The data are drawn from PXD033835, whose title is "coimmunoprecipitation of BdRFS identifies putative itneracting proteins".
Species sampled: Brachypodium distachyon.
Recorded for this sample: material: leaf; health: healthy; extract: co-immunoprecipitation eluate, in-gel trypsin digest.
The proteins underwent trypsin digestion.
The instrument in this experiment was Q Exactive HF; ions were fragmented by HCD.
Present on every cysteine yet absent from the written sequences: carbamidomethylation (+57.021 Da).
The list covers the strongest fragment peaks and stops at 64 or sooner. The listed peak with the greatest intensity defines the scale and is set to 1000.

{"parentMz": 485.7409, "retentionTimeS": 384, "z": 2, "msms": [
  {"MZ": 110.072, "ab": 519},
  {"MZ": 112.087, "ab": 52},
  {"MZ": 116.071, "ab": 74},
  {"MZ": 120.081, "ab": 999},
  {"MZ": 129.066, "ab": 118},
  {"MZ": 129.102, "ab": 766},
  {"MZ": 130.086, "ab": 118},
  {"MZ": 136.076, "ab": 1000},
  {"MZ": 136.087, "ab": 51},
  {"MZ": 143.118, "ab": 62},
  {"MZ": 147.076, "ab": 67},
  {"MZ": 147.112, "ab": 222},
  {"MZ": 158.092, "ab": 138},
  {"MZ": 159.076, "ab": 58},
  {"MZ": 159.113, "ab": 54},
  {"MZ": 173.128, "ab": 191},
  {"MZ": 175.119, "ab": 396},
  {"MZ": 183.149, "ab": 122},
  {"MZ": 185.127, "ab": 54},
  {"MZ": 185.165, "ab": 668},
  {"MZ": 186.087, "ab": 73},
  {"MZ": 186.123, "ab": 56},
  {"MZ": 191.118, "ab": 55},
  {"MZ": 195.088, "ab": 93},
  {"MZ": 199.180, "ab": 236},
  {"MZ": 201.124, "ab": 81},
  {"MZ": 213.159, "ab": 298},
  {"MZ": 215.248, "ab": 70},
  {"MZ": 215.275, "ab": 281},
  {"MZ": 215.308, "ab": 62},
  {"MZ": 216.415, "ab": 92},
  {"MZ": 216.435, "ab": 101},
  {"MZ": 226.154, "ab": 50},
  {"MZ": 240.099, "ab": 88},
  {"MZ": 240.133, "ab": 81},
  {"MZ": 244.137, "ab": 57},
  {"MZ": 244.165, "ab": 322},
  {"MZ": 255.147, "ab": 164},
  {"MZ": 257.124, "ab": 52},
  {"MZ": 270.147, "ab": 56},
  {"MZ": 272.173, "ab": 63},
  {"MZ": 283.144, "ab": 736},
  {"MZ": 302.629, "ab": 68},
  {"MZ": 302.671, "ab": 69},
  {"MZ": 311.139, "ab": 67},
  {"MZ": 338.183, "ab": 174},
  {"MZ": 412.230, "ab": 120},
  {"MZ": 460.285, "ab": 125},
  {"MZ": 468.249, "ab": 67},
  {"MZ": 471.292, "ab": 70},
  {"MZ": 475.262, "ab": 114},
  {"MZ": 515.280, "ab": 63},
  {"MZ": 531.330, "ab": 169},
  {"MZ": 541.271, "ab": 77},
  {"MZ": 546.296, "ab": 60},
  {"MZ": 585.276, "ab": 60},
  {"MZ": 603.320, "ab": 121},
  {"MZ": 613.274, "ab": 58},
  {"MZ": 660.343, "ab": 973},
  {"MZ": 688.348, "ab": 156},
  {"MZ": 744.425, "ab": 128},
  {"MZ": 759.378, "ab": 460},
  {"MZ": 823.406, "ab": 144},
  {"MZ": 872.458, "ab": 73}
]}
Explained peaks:
* 175.119 = y(1)
* 475.262 = y(5)
* 546.296 = y(6)
* 603.320 = y(7)
* 660.343 = y(8)
* 823.406 = y(9)
* 311.139 = b(2)
* 158.092 = y(1)-NH3
* 244.137 = y(2)-H2O
* 283.144 = a(2)
* 186.087 = int. GGA
* 257.124 = int. GGAA
* 112.087 = R-NH3 immonium
* 120.081 = F immonium
* 136.076 = Y immonium
Putative peptide: FYGGAAAASR
Assignment confidence: fairly high
Alternatives: FYNENKR (very low)
PTMs: none | Calculated monoisotopic mass: 969.4668 Da | Mass error: +0.4 ppm | Explained intensity: 40% | Bond coverage: 6 of 9 | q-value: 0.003 | From protein: 30S ribosomal protein S6 alpha, chloroplastic (LOC100828463, I1GKZ6) | Protein positions: 51-60 | Protein's organism: Brachypodium distachyon | Precursor neutral mass: 969.467 Da